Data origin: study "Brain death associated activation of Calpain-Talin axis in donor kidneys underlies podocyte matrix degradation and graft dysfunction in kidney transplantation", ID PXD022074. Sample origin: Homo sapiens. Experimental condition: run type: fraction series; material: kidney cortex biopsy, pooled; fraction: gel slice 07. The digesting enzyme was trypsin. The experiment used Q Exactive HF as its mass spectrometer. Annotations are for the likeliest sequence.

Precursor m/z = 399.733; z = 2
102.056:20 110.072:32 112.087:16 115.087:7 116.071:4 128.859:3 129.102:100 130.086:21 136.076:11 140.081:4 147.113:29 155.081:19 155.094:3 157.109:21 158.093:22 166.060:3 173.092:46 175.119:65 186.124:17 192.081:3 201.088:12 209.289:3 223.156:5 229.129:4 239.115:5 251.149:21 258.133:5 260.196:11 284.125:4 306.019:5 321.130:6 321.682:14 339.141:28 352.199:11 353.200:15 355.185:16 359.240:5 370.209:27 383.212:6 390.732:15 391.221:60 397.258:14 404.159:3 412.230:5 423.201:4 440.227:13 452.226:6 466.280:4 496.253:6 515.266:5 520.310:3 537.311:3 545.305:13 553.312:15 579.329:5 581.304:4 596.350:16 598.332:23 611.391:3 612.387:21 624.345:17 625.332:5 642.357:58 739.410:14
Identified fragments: {"102.056": "imm. E", "112.087": "imm. R-NH3", "157.109": "y1-H2O", "158.093": "y1-NH3", "175.119": "y1", "229.129": "y2-NH3", "284.125": "PGE internal", "321.682": "y6++", "359.240": "y3", "390.732": "prec-H2O++", "391.221": "prec-NH3++", "412.230": "a4", "423.201": "b4-NH3", "440.227": "b4", "545.305": "y5", "553.312": "b5", "596.350": "a6", "624.345": "b6", "625.332": "y6-NH3", "642.357": "y6"}
Proposed peptide: RPGELAR, fairly high
Backbone bonds with an ion: 5 of 6; Source protein: Disabled homolog 2-interacting protein (DAB2IP, Q5VWQ8); Residues: 885-891; Protein's organism: Homo sapiens